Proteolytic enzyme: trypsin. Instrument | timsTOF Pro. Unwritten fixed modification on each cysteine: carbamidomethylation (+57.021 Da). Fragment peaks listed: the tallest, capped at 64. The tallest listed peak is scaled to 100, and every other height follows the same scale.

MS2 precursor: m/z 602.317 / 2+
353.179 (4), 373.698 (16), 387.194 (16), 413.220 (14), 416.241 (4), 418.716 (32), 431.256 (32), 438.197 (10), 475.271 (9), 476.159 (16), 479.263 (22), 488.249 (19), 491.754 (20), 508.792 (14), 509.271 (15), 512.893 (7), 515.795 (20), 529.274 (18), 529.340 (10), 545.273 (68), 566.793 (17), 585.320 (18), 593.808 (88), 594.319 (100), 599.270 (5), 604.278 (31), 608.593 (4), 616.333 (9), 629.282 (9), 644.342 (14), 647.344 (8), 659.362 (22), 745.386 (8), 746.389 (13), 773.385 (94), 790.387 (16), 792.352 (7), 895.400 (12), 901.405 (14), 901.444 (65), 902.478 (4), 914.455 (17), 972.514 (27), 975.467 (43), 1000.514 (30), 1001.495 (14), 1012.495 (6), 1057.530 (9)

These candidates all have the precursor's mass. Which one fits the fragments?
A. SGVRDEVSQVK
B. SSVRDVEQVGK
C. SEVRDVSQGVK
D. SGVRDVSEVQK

B
b and y ion matches: 2 for A, 9 for B, 6 for C and 2 for D.

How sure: 99%
Interpreted peaks:
- y4+, 431.256
- b5+, 545.273
- b6+ +V, 644.342
- b7+ +E, 773.385
- b7++, 387.194
- b8+ +Q, 901.444
- b9+ +V, 1000.514
- b10+ +G, 1057.530
- b10++, 529.274
- b4-NH3+, 413.220
- b9-H2O++, 491.754
- a7+, 745.386
- a9+, 972.514
- parent-NH3++, 593.808